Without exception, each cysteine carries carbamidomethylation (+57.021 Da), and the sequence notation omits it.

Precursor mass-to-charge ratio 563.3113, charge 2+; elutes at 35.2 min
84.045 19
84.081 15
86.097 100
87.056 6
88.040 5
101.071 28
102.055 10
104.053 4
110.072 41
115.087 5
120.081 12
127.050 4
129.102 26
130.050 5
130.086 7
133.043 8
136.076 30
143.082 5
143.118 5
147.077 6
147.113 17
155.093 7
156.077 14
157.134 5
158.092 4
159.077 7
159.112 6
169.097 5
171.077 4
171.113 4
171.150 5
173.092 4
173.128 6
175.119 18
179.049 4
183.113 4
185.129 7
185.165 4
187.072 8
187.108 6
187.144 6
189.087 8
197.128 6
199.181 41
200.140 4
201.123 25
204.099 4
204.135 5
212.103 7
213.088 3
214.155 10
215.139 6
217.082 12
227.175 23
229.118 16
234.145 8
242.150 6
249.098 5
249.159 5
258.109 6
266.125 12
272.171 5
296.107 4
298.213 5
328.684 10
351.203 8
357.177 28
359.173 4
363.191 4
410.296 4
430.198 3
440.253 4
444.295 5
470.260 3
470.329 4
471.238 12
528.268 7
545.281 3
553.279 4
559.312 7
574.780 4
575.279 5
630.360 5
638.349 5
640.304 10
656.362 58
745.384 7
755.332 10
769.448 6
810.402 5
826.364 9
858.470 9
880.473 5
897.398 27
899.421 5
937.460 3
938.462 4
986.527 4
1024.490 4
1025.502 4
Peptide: VEQIPPVSEK
How sure: 99%
Next best: none
PTMs: none
Chemical formula: C50H84N12O17
Calculated mass: 1124.6077 Da
Matched intensity: 39%
Bond coverage: 6 of 9
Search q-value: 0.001
Protein match: Flagellar exit site protein (GL50803_008855, A8BCE5)
Position in protein: 737-746
Species: Giardia intestinalis
Neutral mass: 1124.608 Da
Order taken from the database: V1-E2, P6-V7, S8-E9
Peak identities: 147.113 y1, 363.191 y3, 559.312 y5, 656.362 y6, 328.684 y6++, 769.448 y7, 229.118 b2, 357.177 b3, 470.260 b4, 129.102 y1-H2O, 130.086 y1-NH3, 638.349 y6-H2O, 880.473 y8-NH3, 440.253 y8-H2O++, 201.123 a2, 84.045 imm E-H2O, 84.081 imm K-NH3, 86.097 imm L/I, 101.071 imm Q, 102.055 imm E

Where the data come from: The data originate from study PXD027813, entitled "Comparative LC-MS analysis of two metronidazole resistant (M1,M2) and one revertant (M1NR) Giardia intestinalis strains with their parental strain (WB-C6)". Material from Giardia lamblia ATCC 50803 was analysed. Sample conditions: material: trophozoite cells; medium: TYI-S-33; strain: WB-C6; genotype: parental, metronidazole sensitive. Enzyme: trypsin. Spectra were acquired by HCD fragmentation; the instrument was Q Exactive Plus.